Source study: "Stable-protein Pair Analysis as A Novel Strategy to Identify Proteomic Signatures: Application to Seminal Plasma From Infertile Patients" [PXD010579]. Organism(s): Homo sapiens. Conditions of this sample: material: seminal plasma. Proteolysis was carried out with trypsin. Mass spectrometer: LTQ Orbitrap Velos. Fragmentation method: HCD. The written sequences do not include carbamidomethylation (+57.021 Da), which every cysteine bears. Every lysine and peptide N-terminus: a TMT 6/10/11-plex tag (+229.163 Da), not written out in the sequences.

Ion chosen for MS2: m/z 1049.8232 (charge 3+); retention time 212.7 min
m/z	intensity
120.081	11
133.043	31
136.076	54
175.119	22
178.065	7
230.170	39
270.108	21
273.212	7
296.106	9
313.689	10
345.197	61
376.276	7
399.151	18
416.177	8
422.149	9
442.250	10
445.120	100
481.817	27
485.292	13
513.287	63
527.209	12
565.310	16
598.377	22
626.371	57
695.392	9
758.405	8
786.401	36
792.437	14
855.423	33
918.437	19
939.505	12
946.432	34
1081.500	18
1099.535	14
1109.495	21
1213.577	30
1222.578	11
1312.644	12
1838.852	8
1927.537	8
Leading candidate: DPALCCYLSPGDEQVNCFNINYLR, 99%
Formula: C133[13C]4H208N35[15N]O43S3
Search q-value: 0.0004
From protein: Extracellular matrix protein 1 (ECM1, Q16610)
Position in protein: 482-505
Order not shown by the fragments: P10-Q14, N19-I20, N21-L23
Marked peaks:
120.081	11	F immonium
133.043	31	C(cam) immonium
136.076	54	Y immonium
175.119	22	y(1)
178.065	7	unknown
230.170	39	cleaved tag
270.108	21	int PGD
273.212	7	unknown
296.106	9	unknown
313.689	10	unknown
345.197	61	b(1)
376.276	7	unknown
399.151	18	int PGDE
416.177	8	unknown
422.149	9	int NCF
442.250	10	b(2)
445.120	100	unknown
481.817	27	unknown
485.292	13	a(3)
513.287	63	b(3)
527.209	12	int PGDEQ
565.310	16	y(4)
598.377	22	a(4)
626.371	57	b(4)
695.392	9	unknown
758.405	8	a(5)
786.401	36	b(5)
792.437	14	y(6)
855.423	33	unknown
918.437	19	a(6)
939.505	12	y(7)
946.432	34	b(6)
1081.500	18	a(7)
1099.535	14	y(8)
1109.495	21	b(7)
1213.577	30	y(9)
1222.578	11	b(8)
1312.644	12	y(10)
1838.852	8	y(15)
1927.537	8	unknown